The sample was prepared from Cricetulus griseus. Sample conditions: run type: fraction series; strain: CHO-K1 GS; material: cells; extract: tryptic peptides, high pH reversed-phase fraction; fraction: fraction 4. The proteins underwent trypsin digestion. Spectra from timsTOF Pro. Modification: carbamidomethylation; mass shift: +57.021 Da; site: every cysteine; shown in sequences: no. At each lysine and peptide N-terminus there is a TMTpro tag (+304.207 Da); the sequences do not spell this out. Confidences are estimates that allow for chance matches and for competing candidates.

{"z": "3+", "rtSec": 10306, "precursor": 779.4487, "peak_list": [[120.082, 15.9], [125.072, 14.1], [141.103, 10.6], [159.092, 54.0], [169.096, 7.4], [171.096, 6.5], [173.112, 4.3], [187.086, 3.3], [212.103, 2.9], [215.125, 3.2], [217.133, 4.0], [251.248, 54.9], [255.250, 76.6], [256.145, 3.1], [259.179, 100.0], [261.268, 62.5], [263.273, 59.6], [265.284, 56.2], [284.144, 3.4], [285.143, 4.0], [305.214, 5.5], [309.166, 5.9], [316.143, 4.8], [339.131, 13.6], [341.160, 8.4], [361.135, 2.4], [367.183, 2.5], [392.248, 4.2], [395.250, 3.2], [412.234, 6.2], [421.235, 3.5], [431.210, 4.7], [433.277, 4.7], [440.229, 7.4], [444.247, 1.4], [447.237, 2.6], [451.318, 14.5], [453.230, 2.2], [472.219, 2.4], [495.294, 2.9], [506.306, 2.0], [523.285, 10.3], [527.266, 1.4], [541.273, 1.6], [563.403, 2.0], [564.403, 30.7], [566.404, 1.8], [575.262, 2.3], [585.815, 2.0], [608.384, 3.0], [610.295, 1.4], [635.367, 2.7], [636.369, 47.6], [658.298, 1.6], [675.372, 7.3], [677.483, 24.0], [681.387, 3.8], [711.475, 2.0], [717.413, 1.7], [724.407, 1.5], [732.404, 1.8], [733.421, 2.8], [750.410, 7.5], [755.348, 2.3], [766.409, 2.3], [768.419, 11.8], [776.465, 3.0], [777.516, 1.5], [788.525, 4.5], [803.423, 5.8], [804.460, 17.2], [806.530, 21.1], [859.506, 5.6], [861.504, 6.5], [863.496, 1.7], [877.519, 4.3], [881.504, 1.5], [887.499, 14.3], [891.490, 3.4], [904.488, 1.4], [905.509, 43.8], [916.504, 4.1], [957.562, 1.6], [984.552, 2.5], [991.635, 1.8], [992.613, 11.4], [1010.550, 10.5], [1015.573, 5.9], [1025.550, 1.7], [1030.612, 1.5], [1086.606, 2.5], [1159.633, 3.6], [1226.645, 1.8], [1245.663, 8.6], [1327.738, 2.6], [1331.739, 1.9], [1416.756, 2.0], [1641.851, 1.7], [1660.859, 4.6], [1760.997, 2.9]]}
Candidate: SMLPATPWGVWEIIK, probability 99%
Modified residues: only the fixed ones | Error: -0.7 ppm | Cleavages seen: 12 of 14 | Neutral mass: 2335.324 Da | Order taken from the database: P7-G9
Matched peaks:
immonium W: 159.092
intact tag: 305.214
internal PWG: 341.160
b1: 392.248
y4-NH3 2+: 395.250
internal PWGV: 440.229
y1: 451.318
internal GVWE: 472.219
a2: 495.294
b2: 523.285
y2: 564.403
a3: 608.384
internal PATPWG: 610.295
b3: 636.369
y3: 677.483
b4: 733.421
internal PWGVWE: 755.348
a5: 776.465
y4-H2O: 788.525
b5: 804.460
y4: 806.530
b6-H2O: 887.499
b6: 905.509
b7-H2O: 984.552
y5: 992.613
b9: 1245.663
b12-H2O: 1641.851